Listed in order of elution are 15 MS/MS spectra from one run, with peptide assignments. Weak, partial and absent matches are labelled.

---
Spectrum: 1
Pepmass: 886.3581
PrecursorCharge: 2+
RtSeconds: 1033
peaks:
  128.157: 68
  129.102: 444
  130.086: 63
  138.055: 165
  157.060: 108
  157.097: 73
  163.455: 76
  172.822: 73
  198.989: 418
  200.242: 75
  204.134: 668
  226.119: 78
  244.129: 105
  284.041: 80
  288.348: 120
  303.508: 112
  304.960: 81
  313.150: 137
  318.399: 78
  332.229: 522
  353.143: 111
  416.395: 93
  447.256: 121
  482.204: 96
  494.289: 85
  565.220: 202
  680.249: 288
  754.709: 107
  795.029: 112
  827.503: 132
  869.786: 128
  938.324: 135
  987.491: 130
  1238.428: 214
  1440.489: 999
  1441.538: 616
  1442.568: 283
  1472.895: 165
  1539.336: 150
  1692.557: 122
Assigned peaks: a2+ = 129.10, y1-NH3+ = 130.09, b2+ = 157.10, y2+ = 204.13, b3-H2O+ = 226.12, b3+ = 244.13, b4-H2O+ = 313.15, y3+ = 332.23, y4+ = 447.26, b6+ = 565.22, b7+ = 680.25, b13+ = 1440.49
Interpretation: VGSSPDDEEEEEDKGK, carrying a sodium ion in place of a proton (+21.982 Da) at an undetermined site
Estimated confidence: 90%
Protein match: Nuclear migration protein nudC (G4LYV3)
Species: Schistosoma mansoni

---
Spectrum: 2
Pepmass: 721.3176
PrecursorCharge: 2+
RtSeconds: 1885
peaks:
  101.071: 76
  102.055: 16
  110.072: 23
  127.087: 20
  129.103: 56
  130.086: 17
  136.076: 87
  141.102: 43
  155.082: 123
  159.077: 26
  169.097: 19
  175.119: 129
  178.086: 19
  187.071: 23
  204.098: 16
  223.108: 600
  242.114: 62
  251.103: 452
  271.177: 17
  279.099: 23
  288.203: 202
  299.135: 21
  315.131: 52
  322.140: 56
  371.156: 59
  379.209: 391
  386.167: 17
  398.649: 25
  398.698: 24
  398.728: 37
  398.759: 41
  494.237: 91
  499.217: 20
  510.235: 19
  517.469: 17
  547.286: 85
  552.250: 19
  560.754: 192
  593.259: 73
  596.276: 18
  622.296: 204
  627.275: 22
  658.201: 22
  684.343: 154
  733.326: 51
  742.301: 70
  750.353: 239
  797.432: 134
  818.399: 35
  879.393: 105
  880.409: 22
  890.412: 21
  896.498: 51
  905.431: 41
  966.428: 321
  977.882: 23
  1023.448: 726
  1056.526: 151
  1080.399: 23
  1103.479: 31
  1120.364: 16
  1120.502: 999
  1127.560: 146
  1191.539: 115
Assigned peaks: immonium Q = 101.07, immonium E = 102.06, internal PG-CO = 127.09, immonium Y = 136.08, internal AP-CO = 141.10, internal PG = 155.08, internal AP = 169.10, y1+ = 175.12, a2+ = 223.11, internal PGS = 242.11, b2+ = 251.10, b3+ = 322.14, internal PGSE = 371.16, y3+ = 379.21, internal EQQ = 386.17, y4+ = 494.24, internal PGSEQ = 499.22, y10++ = 560.75, y11++ = 596.28, y5+ = 622.30, internal PGSEQQ = 627.28, y6-NH3+ = 733.33, y6+ = 750.35, y7+ = 879.39, y8+ = 966.43, y9+ = 1023.45, y10-NH3+ = 1103.48, y10+ = 1120.50, y11+ = 1191.54
Interpretation: SYAPGSEQQDGFR
Estimated confidence: 75%

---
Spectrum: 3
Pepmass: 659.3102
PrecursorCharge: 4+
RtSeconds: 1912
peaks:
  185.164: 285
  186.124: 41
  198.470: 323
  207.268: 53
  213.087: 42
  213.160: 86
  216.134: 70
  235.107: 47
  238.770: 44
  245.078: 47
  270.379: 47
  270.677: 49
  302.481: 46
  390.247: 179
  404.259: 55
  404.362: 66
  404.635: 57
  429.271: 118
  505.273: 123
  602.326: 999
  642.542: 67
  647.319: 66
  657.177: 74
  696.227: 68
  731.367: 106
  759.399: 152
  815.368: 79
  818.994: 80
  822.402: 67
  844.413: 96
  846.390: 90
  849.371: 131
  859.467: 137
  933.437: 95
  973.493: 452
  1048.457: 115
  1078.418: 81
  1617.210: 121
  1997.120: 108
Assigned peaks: y3+ = 390.25, y4+ = 505.27, y5+ = 602.33, y6+ = 731.37, b7-H2O+ = 822.40, y7+ = 846.39, y8+ = 933.44, y9+ = 1048.46
Interpretation: EIKPEQDGKLEN[Deamidated]GFDSDEPDSKR
Estimated confidence: 85%
Monoisotopic mass: 2633.2093 Da
Bond coverage: 7 of 22
Protein match: Putative p30 dbc protein (G4VSY1)
Species: Schistosoma mansoni

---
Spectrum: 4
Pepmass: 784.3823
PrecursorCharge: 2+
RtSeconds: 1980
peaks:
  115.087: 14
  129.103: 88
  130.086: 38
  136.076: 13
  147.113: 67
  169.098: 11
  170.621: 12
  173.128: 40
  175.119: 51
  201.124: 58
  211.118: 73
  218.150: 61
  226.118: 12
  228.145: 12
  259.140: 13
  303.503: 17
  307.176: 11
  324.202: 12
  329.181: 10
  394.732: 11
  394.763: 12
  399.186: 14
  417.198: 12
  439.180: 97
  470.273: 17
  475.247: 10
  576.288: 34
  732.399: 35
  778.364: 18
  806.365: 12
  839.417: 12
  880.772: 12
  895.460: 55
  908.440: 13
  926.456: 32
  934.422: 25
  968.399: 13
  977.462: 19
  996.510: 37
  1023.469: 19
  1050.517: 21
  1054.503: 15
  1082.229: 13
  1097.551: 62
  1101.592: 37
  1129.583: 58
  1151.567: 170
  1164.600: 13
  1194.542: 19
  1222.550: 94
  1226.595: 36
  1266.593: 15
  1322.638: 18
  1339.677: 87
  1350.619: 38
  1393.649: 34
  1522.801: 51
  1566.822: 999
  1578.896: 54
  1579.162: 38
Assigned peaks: y1-H2O+ = 129.10, y1-NH3+ = 130.09, y1+ = 147.11, a2+ = 173.13, b2+ = 201.12, y2+ = 218.15, y3-NH3+ = 329.18, b4-H2O+ = 399.19, b4+ = 417.20, y11++ = 576.29, y8+ = 839.42, y9-H2O+ = 908.44, y9+ = 926.46, y11+ = 1151.57, b12+ = 1222.55, y12+ = 1266.59, b13+ = 1350.62
Interpretation: LSTDPQSGLTAEQAK, carrying a sodium ion in place of a proton (+21.982 Da) at an undetermined site
Estimated confidence: 90%

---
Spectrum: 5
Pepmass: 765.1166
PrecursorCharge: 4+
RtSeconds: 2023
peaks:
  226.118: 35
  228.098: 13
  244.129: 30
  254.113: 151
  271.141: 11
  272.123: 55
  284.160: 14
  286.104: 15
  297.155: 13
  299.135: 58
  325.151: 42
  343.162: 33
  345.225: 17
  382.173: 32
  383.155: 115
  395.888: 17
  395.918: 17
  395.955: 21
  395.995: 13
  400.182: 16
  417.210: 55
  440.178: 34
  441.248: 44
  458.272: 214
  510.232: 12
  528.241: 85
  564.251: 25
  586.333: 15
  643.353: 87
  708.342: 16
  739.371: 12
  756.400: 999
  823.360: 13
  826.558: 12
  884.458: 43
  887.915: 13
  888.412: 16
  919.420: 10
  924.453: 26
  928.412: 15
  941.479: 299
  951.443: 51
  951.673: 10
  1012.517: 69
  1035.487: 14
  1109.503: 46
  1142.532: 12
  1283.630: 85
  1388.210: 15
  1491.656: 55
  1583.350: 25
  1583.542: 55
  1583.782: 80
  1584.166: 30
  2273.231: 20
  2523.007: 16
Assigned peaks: internal P[Oxidation]GT-H2O = 254.11, internal P[Oxidation]GT = 272.12, internal P[Oxidation]GL = 284.16, internal P[Oxidation]GD = 286.10, internal GP[Oxidation]Q = 299.14, internal GPP[Oxidation]G = 325.15, internal P[Oxidation]GTA = 343.16, y3+ = 345.23, internal PP[Oxidation]GD = 383.16, internal P[Oxidation]GTAG = 400.18, y4-NH3+ = 441.25, y4+ = 458.27, internal P[Oxidation]GTAGQ = 528.24, y5+ = 586.33, y6+ = 643.35, b7+ = 708.34, y7-NH3+ = 739.37, y7+ = 756.40, y8+ = 884.46, b18++ = 887.92, b18++ isotope = 888.41, y9-NH3+ = 924.45, y9+ = 941.48, b9+ = 951.44, y10+ = 1012.52, b11+ = 1109.50, b24-H2O++ = 1142.53, y13+ = 1283.63, b15+ = 1491.66
Interpretation: SGP[Oxidation]QGHKGWTGPP[Oxidation]GDP[Oxidation]GLP[Oxidation]GTAGQP[Oxidation]GQP[Oxidation]GLR
Estimated confidence: 30%
Close rivals: SGPQGHKGW[Oxidation]TGPP[Oxidation]GDP[Oxidation]GLP[Oxidation]GTAGQP[Oxidation]GQP[Oxidation]GLR (5%)

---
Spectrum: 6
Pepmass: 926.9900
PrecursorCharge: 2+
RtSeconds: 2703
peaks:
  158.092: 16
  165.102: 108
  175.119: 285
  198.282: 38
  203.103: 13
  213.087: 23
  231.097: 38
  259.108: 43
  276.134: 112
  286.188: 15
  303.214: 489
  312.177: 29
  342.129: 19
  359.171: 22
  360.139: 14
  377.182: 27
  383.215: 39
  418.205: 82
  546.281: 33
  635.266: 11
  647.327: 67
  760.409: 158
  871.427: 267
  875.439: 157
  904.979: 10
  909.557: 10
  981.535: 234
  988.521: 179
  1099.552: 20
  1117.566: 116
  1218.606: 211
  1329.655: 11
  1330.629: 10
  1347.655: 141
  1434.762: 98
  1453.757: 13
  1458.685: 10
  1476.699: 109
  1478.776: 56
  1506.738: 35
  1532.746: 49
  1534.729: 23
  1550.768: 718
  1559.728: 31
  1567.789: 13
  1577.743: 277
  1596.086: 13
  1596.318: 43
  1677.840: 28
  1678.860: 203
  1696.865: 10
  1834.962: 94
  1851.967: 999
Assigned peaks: y1-NH3+ = 158.09, y1+ = 175.12, y3+ = 418.21, y7+ = 871.43, b9+ = 981.54, b13+ = 1434.76, b15+ = 1677.84, parent+ = 1851.97
Interpretation: AVPLESLRDPQLDQDR with an M+1 precursor
Estimated confidence: 45%

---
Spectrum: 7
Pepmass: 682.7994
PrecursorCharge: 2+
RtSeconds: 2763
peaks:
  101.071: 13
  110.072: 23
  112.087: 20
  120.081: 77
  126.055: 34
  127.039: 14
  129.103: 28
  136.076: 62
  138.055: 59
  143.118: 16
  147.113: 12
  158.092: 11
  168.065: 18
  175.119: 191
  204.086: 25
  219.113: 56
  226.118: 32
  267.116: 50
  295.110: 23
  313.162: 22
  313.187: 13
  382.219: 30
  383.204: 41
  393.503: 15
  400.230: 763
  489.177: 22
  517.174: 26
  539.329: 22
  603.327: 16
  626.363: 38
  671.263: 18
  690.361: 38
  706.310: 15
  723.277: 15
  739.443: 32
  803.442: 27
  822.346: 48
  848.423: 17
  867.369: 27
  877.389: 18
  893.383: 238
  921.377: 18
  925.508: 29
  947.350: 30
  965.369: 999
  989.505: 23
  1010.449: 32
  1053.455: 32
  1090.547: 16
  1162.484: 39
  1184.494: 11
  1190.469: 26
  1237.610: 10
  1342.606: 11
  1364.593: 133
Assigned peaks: no assignments
Interpretation: no confident match

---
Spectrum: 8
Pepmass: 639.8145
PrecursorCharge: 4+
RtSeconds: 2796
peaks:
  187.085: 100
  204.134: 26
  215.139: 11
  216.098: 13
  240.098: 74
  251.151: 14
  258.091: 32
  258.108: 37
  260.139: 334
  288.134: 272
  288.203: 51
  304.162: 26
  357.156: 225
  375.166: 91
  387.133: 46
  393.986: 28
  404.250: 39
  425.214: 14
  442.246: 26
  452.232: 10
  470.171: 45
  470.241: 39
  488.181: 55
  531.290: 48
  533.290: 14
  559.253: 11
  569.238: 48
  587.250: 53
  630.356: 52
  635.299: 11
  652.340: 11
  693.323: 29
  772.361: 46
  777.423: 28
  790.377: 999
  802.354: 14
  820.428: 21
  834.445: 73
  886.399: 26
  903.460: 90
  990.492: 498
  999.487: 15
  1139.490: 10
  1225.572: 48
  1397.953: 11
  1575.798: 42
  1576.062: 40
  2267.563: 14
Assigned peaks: y2+ = 304.16, y5+ = 635.30, y6+ = 772.36, b7+ = 802.35, y7+ = 886.40, y8+ = 999.49, y10+ = 1225.57
Interpretation: EKDNSDLINTLSPELNHTTEER with an M+1 precursor
Estimated confidence: 90%
Monoisotopic mass: 2554.2147 Da
Bond coverage: 7 of 21
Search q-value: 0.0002
Protein match: Putative rhoptry associated membrane antigen (A0A3Q0KHA7)
Species: Schistosoma mansoni

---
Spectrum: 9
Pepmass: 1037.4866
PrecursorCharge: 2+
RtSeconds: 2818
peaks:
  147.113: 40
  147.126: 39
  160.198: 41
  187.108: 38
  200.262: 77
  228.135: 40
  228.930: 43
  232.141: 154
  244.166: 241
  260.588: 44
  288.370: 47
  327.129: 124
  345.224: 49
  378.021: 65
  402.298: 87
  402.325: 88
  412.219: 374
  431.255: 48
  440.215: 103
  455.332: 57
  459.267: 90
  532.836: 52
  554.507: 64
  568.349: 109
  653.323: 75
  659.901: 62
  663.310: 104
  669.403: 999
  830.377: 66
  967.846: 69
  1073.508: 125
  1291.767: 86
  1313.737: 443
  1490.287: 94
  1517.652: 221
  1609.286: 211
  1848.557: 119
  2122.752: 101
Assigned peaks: internal GGI = 228.14, y2+ = 232.14, b4-NH3+ = 327.13, y3+ = 345.22, b5-NH3+ = 440.22, y4+ = 459.27, b7-H2O+ = 653.32, y6+ = 669.40, y9+ = 1073.51, y13+ = 1517.65
Interpretation: QTGGIVDSNQC[Carbamidomethyl]EDPINIGR with an M+1 precursor
Estimated confidence: 90%
Monoisotopic mass: 2071.9593 Da
Bond coverage: 6 of 18
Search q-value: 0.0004
Protein match: mitogen-activated protein kinase kinase (A0A3Q0KDI9)
Species: Schistosoma mansoni

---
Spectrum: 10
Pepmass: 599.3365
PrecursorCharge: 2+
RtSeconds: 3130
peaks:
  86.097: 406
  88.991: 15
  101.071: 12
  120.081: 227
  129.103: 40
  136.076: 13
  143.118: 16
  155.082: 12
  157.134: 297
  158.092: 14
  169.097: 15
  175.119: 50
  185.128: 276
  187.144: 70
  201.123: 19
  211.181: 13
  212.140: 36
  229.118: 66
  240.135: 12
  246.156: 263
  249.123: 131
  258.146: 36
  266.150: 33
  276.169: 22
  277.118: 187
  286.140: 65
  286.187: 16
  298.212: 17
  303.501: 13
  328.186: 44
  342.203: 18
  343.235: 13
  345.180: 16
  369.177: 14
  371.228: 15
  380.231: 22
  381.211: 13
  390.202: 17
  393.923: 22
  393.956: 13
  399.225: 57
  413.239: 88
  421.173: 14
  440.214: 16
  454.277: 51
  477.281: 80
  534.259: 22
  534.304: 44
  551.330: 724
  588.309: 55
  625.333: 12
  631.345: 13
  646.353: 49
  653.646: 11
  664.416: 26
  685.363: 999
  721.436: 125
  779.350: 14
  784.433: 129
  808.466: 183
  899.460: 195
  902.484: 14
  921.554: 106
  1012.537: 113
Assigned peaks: immonium L/I = 86.10, internal PG = 155.08, a2+ = 157.13, y1-NH3+ = 158.09, y1+ = 175.12, b2+ = 185.13, internal ID-CO = 201.12, internal ID = 229.12, y2+ = 246.16, internal GLD = 286.14, b3+ = 298.21, internal IDV = 328.19, internal IID = 342.20, internal DVPG = 369.18, b4+ = 413.24, internal PGGLD = 440.21, y6+ = 588.31, y7+ = 685.36, y8+ = 784.43, y9+ = 899.46, y10+ = 1012.54
Interpretation: AIIDVPGGLDAR with an M+1 precursor
Estimated confidence: 99%
Monoisotopic mass: 1195.6561 Da
Bond coverage: 7 of 11
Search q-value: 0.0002

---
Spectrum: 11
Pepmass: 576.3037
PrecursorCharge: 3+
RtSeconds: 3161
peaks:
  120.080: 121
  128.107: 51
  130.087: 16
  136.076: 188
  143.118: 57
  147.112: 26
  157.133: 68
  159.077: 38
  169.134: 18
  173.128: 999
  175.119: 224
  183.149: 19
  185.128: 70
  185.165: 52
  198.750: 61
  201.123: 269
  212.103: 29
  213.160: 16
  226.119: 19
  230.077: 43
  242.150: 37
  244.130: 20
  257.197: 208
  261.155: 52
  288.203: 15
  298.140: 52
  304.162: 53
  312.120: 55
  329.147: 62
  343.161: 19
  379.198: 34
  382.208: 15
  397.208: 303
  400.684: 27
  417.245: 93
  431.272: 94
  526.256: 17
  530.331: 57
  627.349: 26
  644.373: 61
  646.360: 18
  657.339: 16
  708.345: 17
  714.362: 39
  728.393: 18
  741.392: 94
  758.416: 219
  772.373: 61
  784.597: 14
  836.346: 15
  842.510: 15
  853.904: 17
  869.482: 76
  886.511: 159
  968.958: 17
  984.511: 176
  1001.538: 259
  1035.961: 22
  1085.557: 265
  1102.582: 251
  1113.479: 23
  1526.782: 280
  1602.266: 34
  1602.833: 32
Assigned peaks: no assignments
Interpretation: unidentified

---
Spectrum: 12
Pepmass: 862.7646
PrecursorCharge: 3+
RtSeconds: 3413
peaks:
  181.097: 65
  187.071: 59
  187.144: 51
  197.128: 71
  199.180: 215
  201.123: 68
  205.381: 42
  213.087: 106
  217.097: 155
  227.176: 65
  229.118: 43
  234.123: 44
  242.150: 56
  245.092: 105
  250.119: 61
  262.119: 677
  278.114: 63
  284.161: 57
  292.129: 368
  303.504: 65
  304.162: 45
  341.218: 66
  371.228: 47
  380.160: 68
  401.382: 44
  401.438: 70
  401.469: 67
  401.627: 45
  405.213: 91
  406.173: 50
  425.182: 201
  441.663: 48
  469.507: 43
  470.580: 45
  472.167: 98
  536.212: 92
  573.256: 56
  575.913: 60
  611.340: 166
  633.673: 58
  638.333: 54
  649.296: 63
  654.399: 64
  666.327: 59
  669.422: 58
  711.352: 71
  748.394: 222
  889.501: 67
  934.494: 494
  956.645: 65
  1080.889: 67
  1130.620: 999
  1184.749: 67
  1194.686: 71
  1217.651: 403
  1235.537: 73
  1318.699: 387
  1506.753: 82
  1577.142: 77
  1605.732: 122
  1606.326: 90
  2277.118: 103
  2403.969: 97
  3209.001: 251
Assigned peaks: internal GE = 187.07, internal PV = 197.13, internal LI-CO = 199.18, internal LI = 227.18, a2+ = 234.12, internal QL = 242.15, b2-NH3+ = 245.09, internal NY-CO = 250.12, b2+ = 262.12, internal NY = 278.11, internal SPV = 284.16, internal YQ = 292.13, internal YQL = 405.21, internal NYQ = 406.17, b3+ = 425.18, b4-NH3+ = 536.21, y5+ = 611.34, a5+ = 638.33, b5-NH3+ = 649.30, b5+ = 666.33, y6+ = 748.39, y8+ = 934.49, y10+ = 1130.62, y11+ = 1217.65, y12+ = 1318.70
Interpretation: FNYQLITSN[Deamidated]GETSPVSVHSYTLK
Estimated confidence: 80%
Close rivals: FNYQLITSNGETSPVSVHSYTLK with an M+1 precursor (5%)

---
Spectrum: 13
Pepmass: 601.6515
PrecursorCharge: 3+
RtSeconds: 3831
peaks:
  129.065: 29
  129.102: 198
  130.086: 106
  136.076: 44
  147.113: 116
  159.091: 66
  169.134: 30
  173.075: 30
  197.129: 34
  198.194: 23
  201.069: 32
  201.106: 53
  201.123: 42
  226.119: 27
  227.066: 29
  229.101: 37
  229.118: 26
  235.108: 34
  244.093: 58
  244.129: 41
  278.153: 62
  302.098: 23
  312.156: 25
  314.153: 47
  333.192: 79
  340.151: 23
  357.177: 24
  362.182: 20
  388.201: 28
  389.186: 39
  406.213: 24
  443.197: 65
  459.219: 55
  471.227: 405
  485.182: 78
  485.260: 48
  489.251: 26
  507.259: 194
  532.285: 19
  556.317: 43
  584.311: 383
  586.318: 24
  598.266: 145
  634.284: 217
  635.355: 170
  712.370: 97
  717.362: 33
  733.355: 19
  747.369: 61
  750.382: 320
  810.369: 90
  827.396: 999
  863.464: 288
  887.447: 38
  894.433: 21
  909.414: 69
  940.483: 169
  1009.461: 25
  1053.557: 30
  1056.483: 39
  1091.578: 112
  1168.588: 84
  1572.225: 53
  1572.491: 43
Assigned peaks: y1-H2O+ = 129.10, y1-NH3+ = 130.09, y1+ = 147.11, internal DL-CO = 201.12, b2-H2O+ = 229.10, internal DL = 229.12, internal QD = 244.09, internal DK = 244.13, y2+ = 278.15, internal LQD = 357.18, y3-H2O+ = 388.20, y3-NH3+ = 389.19, y3+ = 406.21, b4+ = 471.23, y4-H2O+ = 489.25, y4+ = 507.26, a5+ = 556.32, b5+ = 584.31, y5+ = 635.36, b6+ = 712.37, y6-NH3+ = 733.36, y6+ = 750.38, b7-NH3+ = 810.37, b7+ = 827.40, y7+ = 863.46, b8+ = 940.48, b9+ = 1053.56, y9+ = 1091.58, b10+ = 1168.59
Interpretation: M[Oxidation]VLE[Dehydrated]LQDLLDKTQMK
Estimated confidence: 80%

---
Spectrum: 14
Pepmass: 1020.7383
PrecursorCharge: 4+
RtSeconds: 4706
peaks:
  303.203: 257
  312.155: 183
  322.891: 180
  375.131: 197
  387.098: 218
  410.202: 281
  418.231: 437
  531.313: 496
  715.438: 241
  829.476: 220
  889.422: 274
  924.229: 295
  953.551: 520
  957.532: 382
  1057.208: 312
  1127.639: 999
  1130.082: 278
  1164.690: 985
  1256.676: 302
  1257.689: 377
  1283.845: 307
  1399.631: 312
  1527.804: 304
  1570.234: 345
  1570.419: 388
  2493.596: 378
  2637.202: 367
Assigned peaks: y3+ = 303.20, b3-H2O+ = 312.16, internal C[Carbamidomethyl]DV = 375.13, y4+ = 418.23, y5+ = 531.31, y7+ = 715.44, y8+ = 829.48, y9+ = 957.53, y11+ = 1127.64, y12+ = 1256.68, y12+ isotope = 1257.69
Interpretation: VTEC[Carbamidomethyl]DVVNNYGFVHMEKESEAEAAIEGLQNAILDGVK with an M+1 precursor
Estimated confidence: 30%
Close rivals: VTEC[Carbamidomethyl]DVVN[Deamidated]NYGFVHMEKESEAEAAIEGLQNAILDGVK (15%); VTEC[Carbamidomethyl]DVVNN[Deamidated]YGFVHMEKESEAEAAIEGLQNAILDGVK (15%)

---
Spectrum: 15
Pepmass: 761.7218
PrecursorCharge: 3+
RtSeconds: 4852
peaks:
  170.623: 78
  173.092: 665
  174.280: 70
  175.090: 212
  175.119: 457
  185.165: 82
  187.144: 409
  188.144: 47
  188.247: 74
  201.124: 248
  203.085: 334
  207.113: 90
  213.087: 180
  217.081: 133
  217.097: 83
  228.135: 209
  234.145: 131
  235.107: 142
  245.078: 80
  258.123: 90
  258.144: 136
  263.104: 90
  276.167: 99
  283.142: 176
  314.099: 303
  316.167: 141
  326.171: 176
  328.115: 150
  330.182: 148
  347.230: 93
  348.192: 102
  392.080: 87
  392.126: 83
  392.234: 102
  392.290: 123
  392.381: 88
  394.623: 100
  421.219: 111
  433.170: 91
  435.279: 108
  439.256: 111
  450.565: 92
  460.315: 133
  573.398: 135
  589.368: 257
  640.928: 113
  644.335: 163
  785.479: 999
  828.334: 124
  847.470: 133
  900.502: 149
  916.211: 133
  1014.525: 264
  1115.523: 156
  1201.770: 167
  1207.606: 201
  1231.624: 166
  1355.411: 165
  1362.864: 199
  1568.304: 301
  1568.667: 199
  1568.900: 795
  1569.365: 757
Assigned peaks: a2+ = 207.11, b2-H2O+ = 217.10, y2+ = 234.15, b2+ = 235.11, b3-H2O+ = 330.18, y3+ = 347.23, b3+ = 348.19, y4+ = 460.32, y5+ = 573.40, y7+ = 785.48, y8+ = 900.50
Interpretation: FSLFLDDTLNSEDPDILLSK with an M+1 precursor
Estimated confidence: 85%
Monoisotopic mass: 2281.1366 Da
Bond coverage: 8 of 19
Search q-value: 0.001

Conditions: Origin (species): Schistosoma mansoni. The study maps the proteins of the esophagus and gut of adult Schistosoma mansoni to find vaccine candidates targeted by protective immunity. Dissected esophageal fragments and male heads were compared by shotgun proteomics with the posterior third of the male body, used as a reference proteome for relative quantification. Adult worms perfused from mice at 45 days, fixed in RNAlater, microdissected; sonicated, RapiGest denaturation, reduction/alkylation, trypsin digestion; nano-LC-MS/MS DDA on Q Exactive HF, Orbitrap Fusion (CID/HCD) or Q Exactive (geLC). Sample details: material: esophageal fragment; time: adult, 45 days after mouse infection. The proteins were cleaved with trypsin.